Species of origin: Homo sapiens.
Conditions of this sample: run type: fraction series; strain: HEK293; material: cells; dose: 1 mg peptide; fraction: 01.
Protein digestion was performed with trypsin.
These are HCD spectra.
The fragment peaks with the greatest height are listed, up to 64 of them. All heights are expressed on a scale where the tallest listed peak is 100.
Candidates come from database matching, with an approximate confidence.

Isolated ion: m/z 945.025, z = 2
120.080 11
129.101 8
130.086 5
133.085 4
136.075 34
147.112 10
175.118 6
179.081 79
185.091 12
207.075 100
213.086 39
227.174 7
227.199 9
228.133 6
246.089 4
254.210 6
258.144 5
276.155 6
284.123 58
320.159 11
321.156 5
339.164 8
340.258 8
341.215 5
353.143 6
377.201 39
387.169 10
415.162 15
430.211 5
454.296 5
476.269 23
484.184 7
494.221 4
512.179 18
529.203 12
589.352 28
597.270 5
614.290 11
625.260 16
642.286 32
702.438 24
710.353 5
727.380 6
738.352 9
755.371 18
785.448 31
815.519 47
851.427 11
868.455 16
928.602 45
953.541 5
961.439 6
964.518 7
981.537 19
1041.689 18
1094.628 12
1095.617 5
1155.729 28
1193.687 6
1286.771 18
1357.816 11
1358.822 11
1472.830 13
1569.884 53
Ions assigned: y1 +K 147.11, y2 +E 276.16, y3 +T 377.20, y4 +V 476.27, y5 +L 589.35, y6 +L 702.44, y7 +L 815.52, y8 +I 928.60, y9 +L 1041.69, y10 +N 1155.73, y11 +M 1286.77, y12 +A 1357.82, y13 +D 1472.83, y14 +P 1569.88, y14²⁺ 785.45, b1 +(carb)-Y 207.08, b2 +I 320.16, b8 961.44, y1-H2O 129.10, y1-NH3 130.09, y2-H2O 258.14, a1 179.08, int(PD-CO) 185.09, int(PD) 213.09, int(LI) 227.17, int(NL) 228.13, int(MN) 246.09, int(PDA) 284.12, int(LIL) 340.26, int(NLI) 341.22, int(PDAM) 415.16, int(AMNL) 430.21, int(PDAMN) 529.20, int(PDAMNL) 642.29, immonium Y 136.08, y12 M+1 1358.82
Top candidate: (carb)-YIPDAMNLILLLVTEK, 99%
PTMs: carbamylation on the N-terminus
Molecular formula: C87H145N19O25S
Protein match: Leucine-rich PPR motif-containing protein, mitochondrial (LRPPRC, P42704)
Position in protein: 334-349
Order not shown by the fragments: none